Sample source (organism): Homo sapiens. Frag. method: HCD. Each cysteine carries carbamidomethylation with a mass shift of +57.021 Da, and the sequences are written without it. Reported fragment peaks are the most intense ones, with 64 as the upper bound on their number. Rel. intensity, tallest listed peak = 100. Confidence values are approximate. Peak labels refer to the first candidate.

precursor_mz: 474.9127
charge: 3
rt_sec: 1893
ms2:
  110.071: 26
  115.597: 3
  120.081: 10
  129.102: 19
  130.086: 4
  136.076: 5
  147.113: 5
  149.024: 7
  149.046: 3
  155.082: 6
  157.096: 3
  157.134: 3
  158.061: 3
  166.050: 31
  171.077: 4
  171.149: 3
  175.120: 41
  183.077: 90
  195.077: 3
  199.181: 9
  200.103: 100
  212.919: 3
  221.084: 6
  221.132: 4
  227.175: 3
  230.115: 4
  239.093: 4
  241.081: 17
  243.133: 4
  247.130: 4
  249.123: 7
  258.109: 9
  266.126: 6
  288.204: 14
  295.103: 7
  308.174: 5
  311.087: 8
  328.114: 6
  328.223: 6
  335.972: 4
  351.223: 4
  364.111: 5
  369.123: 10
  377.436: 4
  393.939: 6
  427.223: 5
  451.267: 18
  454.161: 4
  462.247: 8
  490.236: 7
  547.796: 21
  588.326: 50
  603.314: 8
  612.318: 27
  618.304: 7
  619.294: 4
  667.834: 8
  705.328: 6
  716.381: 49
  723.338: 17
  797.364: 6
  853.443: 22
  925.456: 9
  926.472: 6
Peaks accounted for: y1 = 175.12 | y2 = 288.20 | y3 = 451.27 | y4 = 588.33 | y5 = 716.38 | y6 = 853.44 | y6(2+) = 427.22 | y9(2+) = 547.80 | y10(2+) = 612.32 | b2 = 200.10 | y10-H2O(2+) = 603.31 | y11-NH3(2+) = 667.83 | b2-NH3 = 183.08 | int(QE-CO) = 230.12 | int(QE) = 258.11 | int(HQ) = 266.13 | int(GLH) = 308.17 | H immonium = 110.07 | Y immonium = 136.08
Ranked matches:
#1 AQEAGLHQHYIR	confident, 99%
Precursor error: -0.1 ppm
Measured neutral mass: 1421.716 Da
Order taken from the database: A1-Q2, A4-L6